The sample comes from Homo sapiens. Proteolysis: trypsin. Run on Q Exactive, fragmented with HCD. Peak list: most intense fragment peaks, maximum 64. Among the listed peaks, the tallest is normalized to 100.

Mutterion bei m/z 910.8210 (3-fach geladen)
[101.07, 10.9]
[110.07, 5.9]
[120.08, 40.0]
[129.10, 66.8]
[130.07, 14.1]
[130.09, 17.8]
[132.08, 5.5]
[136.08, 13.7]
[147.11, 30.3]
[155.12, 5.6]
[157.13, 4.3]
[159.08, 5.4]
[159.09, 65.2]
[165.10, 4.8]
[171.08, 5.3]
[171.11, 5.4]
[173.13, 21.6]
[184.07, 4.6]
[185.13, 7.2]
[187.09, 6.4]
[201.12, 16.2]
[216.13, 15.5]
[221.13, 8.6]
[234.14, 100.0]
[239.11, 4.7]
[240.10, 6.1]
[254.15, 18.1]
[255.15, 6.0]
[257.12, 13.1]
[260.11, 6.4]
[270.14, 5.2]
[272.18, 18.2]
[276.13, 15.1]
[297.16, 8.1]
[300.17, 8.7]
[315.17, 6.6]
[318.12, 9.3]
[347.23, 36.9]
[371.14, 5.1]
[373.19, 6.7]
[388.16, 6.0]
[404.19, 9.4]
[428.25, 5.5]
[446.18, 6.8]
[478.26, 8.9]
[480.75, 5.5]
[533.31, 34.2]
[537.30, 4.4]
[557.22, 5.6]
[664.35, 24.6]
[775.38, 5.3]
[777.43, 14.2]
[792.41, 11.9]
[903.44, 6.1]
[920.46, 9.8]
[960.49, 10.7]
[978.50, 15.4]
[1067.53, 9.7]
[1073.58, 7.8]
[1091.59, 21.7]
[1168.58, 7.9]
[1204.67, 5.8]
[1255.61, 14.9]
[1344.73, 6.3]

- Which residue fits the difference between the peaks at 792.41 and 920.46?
  Spacing 128.05 -> glutamine (Q), residue mass 128.06.

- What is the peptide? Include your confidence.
  KYSVWIGGSILASLSTFQQMWISK, confident

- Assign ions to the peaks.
  y2 234.14, y1-H2O 129.10, immonium W 159.09, immonium F 120.08, y3 347.23, y4 533.31, y1 147.11, b5 664.35, b10 1091.59, internal SI-CO 173.13, internal WI-CO 272.18, y1-NH3 130.09, internal SI 201.12, y2-H2O 216.13, b9 978.50, internal FQ 276.13, y10 1255.61, b6 777.43, immonium Y 136.08, internal QQ 257.12, y6 792.41, immonium Q 101.07, b9-H2O 960.49, y7 920.46, y8 1067.53, internal FQQ 404.19, b4 478.26, internal WI 300.17, y9 1168.58, b10-H2O 1073.58, internal LA 185.13, internal QMW 446.18, internal SVW 373.19, internal IGGS 315.17, internal QM 260.11, b13-H2O 1344.73, y7-NH3 903.44, internal QQM 388.16, b11 1204.67, b9-H2O++ 480.75, internal IG 171.11, internal AS 159.08, y6-NH3 775.38, b10-H2O++ 537.30, internal LA-CO 157.13

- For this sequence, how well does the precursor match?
  m/z (calc) = 910.8156; error = +5.9 ppm.

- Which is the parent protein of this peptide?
  Actin, cytoplasmic 2 (ACTG1, P63261), residues 336 to 359; the same sequence is also encoded elsewhere (other genes: 5).

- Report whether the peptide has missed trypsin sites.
  1 skipped, after K1.

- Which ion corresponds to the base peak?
  The peak at m/z 234.14 belongs to y2, i.e. the last 2 residues (SK), charge 1+.